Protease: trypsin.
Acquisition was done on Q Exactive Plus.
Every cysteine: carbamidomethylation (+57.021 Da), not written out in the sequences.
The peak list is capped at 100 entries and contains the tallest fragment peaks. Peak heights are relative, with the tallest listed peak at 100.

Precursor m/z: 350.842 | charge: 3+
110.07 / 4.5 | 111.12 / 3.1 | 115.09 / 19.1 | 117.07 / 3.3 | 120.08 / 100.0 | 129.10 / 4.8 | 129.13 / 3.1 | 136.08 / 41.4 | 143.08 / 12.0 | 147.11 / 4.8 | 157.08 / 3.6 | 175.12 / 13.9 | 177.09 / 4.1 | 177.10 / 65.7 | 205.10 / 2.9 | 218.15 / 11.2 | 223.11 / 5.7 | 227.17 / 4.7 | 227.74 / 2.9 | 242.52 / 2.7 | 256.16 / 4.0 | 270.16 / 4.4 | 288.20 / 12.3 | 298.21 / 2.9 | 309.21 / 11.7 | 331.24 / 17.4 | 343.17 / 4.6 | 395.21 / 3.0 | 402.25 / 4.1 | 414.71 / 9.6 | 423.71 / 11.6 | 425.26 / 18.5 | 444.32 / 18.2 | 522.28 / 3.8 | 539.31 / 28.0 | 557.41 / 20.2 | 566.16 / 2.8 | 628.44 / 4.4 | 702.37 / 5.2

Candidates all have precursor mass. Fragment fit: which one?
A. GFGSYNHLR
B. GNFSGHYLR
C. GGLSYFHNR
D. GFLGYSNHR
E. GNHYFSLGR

Candidate A.

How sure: very high
Annotation:
* 120.08 = F immonium
* 177.10 = a2
* 136.08 = Y immonium
* 539.31 = y4
* 425.26 = y3
* 175.12 = y1
* 288.20 = y2
* 423.71 = y7++
* 414.71 = y7-H2O++
* 702.37 = y5
* 343.17 = y5-NH3++
* 110.07 = H immonium
* 270.16 = y4++
* 522.28 = y4-NH3
* 395.21 = y6++
* 205.10 = b2